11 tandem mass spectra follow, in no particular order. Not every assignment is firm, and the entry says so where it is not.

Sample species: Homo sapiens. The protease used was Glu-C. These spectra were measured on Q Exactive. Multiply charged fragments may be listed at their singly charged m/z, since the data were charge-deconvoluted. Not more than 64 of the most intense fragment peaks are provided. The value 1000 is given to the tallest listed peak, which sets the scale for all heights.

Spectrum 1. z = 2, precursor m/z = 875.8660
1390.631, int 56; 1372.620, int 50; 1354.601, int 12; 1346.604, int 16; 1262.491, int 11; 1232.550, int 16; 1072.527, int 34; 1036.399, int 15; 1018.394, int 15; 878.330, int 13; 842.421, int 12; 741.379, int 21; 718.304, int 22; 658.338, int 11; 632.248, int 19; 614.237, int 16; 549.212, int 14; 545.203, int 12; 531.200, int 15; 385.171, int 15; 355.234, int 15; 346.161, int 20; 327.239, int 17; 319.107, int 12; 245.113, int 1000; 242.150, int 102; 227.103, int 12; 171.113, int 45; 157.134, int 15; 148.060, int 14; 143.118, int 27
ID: GIAISDTT[+79.9663]TTFC[+57.0215]GTPE (prob. 35%); or GIAISDTTTT[+79.9663]FC[+57.0215]GTPE (prob. 25%); or GIAISDTTT[+79.9663]TFC[+57.0215]GTPE (prob. 25%)
Ion assignments for the leading candidate: 143.118 [a2], 148.060 [y1], 171.113 [b2], 227.103 [y2-18], 242.150 [b3], 245.113 [y2], 319.107 [C[+57.0215]GT internal], 327.239 [a4], 346.161 [y3], 355.234 [b4], 385.171 [y4-18], 545.203 [y5-18], 658.338 [b7], 741.379 [b8-98], 842.421 [b9-98]

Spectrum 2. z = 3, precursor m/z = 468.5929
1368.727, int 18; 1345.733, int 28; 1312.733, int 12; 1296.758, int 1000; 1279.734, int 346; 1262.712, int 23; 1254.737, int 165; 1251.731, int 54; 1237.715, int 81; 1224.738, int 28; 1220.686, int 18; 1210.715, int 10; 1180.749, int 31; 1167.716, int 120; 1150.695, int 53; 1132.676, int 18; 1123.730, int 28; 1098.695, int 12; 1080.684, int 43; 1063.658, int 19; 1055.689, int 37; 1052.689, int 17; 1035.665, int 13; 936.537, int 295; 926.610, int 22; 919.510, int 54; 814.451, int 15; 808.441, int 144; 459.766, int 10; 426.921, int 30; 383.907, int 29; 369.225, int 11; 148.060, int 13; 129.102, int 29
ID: not identified

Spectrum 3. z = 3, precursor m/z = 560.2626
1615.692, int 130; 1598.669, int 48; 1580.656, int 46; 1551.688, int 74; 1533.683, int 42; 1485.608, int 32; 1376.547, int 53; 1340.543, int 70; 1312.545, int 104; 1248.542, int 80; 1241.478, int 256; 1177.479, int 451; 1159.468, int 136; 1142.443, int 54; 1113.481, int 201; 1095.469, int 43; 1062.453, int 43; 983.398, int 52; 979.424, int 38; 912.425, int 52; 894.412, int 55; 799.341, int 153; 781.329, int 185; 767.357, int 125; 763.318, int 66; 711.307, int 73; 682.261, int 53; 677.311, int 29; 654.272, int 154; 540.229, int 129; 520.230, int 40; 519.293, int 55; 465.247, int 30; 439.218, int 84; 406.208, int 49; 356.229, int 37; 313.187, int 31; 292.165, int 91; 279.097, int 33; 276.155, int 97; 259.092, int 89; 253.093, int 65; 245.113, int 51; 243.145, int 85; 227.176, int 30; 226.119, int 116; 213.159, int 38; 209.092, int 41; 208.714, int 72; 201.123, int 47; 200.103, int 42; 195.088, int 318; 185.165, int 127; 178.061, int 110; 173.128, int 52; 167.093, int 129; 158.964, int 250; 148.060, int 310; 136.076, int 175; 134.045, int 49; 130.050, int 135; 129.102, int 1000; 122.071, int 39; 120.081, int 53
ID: unidentified

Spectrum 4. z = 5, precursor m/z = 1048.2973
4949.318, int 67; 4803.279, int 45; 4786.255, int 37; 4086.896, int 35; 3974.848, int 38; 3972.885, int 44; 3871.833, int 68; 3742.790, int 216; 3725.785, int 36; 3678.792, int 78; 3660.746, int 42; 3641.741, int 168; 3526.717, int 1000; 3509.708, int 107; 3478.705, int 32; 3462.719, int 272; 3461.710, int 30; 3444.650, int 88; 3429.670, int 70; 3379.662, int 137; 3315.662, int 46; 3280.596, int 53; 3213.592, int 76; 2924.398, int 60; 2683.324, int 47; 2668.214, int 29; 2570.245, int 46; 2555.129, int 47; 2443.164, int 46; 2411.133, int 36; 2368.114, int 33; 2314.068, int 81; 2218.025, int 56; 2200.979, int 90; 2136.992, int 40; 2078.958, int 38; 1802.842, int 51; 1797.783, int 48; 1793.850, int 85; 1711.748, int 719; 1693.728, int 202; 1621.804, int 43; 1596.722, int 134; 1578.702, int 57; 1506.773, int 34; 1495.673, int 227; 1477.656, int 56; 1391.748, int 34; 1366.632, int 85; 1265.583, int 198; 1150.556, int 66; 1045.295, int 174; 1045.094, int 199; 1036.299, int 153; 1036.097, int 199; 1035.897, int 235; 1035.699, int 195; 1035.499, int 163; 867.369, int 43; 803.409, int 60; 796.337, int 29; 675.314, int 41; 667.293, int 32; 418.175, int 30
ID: none found

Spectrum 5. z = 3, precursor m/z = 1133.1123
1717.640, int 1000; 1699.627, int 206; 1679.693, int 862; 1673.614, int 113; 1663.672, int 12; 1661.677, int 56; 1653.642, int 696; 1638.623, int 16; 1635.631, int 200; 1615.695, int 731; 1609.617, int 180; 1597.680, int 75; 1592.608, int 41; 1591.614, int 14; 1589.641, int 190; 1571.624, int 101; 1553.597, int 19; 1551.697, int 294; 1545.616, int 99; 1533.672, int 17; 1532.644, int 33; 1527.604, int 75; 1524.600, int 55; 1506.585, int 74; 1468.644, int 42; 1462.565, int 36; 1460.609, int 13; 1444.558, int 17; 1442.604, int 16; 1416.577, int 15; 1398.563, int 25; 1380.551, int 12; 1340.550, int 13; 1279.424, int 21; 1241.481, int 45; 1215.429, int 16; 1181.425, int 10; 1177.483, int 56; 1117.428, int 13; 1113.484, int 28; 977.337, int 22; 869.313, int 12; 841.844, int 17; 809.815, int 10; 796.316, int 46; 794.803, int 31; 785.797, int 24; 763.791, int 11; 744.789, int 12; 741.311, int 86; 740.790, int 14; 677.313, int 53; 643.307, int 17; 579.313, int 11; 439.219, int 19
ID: no peptide assigned

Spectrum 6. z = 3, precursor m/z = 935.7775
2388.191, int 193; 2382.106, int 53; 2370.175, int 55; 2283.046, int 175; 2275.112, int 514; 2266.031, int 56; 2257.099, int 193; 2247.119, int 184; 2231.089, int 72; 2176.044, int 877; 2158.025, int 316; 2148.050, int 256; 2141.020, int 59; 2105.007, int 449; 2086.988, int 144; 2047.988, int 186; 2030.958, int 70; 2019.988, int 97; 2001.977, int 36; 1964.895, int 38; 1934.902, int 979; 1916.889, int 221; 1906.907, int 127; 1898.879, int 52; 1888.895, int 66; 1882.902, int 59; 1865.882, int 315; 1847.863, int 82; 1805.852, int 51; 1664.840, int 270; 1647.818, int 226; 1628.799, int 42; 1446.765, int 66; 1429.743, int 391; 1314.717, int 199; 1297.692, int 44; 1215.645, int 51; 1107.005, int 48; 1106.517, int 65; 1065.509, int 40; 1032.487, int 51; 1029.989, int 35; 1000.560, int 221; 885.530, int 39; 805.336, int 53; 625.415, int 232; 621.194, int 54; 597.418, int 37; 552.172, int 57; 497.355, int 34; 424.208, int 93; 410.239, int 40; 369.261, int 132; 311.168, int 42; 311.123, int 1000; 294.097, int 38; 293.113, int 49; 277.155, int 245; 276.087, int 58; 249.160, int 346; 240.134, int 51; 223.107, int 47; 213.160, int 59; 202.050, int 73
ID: VIRKQPYDNT[+79.9663]VDWWC[+57.0215]LGAVLYE (prob. 90%)
Precursor error: +2.6 ppm
Matched intensity: 21%
Ion assignments: 213.160 [b2], 293.113 [y2-18], 311.123 [y2], 369.261 [b3], 424.208 [y3], 497.355 [b4], 597.418 [a5], 625.415 [b5], 885.530 [b7], 1000.560 [b8], 2266.031 [b18-17], 2283.046 [b18], 2382.106 [b19]

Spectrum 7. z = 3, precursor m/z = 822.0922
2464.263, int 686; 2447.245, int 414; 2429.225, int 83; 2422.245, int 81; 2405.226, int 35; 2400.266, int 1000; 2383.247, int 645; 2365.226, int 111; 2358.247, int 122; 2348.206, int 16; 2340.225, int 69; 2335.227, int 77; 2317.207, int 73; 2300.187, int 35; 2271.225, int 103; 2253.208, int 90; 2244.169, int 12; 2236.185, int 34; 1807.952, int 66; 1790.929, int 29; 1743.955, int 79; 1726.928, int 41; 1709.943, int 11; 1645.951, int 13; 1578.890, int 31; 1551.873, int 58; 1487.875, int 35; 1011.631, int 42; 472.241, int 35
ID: RQGLSM[+15.9949]RQIRFRFDGQPINE (prob. 60%); or none of these (prob. 40%)
Ion assignments: 472.241 [y4], 1743.955 [b14-64], 1790.929 [b14-17], 1807.952 [b14], 2244.169 [y19-64], 2253.208 [b19-64], 2300.187 [b19-17], 2317.207 [b19], 2464.263 [p]

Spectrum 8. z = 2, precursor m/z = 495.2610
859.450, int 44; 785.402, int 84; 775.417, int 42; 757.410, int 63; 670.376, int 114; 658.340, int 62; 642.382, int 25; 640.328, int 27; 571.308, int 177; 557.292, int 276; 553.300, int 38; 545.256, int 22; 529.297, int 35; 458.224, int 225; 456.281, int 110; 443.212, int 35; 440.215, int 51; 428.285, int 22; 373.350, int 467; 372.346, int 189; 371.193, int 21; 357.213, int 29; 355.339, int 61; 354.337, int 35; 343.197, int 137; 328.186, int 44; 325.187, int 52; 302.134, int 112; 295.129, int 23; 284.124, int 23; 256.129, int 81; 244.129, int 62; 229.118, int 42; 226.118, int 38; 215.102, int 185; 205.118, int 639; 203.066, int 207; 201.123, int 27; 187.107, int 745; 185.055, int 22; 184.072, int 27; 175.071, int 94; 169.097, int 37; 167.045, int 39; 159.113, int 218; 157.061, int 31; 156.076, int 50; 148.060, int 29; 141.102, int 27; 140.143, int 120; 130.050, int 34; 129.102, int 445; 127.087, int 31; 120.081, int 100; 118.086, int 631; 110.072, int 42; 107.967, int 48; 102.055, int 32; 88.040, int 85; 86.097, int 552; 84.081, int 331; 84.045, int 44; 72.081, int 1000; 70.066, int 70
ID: DVKDVLDSV (prob. 90%)
Precursor error: -0.2 ppm
Matched intensity: 68%
Ion assignments: 72.081 [imm V], 84.081 [imm K-17], 86.097 [imm L/I], 88.040 [a1], 118.086 [y1], 175.071 [DS-28 internal], 185.055 [DS-18 internal], 187.107 [a2], 201.123 [LD-28 internal], 203.066 [DS internal], 205.118 [y2], 215.102 [b2], 229.118 [LD internal], 244.129 [KD internal], 302.134 [y3-18], 325.187 [b3-18], 328.186 [DVL internal], 343.197 [b3], 440.215 [b4-18], 443.212 [DVLD internal], 456.281 [KDVL internal], 458.224 [b4], 529.297 [a5], 557.292 [b5], 642.382 [a6], 670.376 [b6], 757.410 [y7-18], 775.417 [y7], 785.402 [b7]

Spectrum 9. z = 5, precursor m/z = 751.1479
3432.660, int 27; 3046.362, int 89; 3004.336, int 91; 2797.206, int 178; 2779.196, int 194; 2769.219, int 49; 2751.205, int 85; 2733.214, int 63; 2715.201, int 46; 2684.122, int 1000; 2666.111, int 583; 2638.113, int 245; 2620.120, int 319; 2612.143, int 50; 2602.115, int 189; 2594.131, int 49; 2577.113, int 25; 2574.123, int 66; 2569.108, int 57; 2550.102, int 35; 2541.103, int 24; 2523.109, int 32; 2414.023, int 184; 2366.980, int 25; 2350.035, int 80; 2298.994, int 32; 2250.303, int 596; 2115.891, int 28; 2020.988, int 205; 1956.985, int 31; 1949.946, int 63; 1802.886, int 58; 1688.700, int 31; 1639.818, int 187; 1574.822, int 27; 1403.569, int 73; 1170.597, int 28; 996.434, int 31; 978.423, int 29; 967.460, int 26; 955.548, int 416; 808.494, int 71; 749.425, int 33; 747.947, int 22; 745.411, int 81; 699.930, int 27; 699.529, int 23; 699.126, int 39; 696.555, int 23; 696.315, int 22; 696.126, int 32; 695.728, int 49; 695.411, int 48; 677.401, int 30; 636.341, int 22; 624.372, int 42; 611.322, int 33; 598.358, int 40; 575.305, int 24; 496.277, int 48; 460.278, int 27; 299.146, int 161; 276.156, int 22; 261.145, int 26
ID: unassigned

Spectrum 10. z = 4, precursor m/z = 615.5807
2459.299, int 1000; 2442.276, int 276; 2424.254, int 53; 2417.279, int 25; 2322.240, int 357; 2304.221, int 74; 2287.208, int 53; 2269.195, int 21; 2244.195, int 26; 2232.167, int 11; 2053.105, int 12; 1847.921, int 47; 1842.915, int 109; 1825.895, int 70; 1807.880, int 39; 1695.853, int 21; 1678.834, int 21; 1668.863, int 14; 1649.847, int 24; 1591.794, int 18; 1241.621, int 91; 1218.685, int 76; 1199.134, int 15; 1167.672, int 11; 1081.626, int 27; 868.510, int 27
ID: ARIRQKDEEDKARFRGIFSH (prob. 60%); or none of these (prob. 40%)
Ion assignments: 868.510 [b7], 1218.685 [y10], 1241.621 [b10], 1591.794 [y13], 2053.105 [b17-17], 2232.167 [y18], 2287.208 [b19-17], 2304.221 [b19], 2459.299 [p]

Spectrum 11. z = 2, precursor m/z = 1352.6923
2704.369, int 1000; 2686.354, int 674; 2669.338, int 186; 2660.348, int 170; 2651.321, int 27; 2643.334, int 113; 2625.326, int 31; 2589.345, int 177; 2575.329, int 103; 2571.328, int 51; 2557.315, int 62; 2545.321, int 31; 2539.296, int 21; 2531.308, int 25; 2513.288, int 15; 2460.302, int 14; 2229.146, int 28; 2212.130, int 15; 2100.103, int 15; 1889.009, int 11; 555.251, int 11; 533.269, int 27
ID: DGGIIRRTKRKGEGYSNPNEGATVE (prob. 60%); or none of these (prob. 40%)
Ion assignments: 1889.009 [b17], 2100.103 [b19], 2212.130 [b20-17], 2229.146 [b20], 2539.296 [b24-18], 2557.315 [b24], 2571.328 [y24-18], 2589.345 [y24], 2704.369 [p]